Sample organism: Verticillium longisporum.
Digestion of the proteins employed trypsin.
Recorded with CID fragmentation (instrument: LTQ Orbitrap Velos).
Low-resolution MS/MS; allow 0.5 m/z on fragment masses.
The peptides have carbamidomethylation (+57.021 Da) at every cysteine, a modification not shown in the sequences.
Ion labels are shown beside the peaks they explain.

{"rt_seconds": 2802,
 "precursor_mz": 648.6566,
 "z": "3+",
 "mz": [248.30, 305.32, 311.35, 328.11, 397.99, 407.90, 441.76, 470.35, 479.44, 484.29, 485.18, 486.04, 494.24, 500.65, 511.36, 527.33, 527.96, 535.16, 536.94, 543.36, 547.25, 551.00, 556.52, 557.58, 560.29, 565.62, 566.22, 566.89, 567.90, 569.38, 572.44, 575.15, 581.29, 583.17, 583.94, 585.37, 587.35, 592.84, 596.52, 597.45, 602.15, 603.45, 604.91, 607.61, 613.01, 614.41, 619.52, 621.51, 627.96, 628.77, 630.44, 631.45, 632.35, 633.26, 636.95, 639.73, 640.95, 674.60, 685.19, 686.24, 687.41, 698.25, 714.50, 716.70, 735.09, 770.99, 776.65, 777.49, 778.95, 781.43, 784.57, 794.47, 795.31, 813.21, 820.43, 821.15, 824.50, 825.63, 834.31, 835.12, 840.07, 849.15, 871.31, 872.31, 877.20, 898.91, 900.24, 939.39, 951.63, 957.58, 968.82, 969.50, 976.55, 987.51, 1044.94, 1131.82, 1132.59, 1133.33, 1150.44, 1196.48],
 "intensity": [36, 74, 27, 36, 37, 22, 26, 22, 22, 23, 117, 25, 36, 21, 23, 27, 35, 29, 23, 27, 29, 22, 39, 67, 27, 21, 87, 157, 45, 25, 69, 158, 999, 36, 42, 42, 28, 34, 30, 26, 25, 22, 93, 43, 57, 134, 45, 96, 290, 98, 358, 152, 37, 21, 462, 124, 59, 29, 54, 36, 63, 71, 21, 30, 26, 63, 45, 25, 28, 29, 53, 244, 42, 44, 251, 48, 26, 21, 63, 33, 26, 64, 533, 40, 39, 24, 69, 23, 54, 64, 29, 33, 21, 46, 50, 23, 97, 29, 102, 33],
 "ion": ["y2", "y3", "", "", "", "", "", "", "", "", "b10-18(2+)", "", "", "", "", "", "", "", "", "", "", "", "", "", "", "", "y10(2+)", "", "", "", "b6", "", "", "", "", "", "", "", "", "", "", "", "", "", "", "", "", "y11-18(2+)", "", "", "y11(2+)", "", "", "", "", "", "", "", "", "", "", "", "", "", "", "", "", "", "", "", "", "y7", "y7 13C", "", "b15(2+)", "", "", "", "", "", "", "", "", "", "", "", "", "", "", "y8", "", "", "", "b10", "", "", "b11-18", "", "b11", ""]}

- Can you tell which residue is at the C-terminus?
  Lysine (K).

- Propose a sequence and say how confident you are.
  MGAQALIQSSYFENVGTK (firm, 99%)

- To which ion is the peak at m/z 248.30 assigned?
  The ion y2 accounts for m/z 248.30: the last 2 residues (TK), charge 1+.

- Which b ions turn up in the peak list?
  b6, b10, b11 and b15.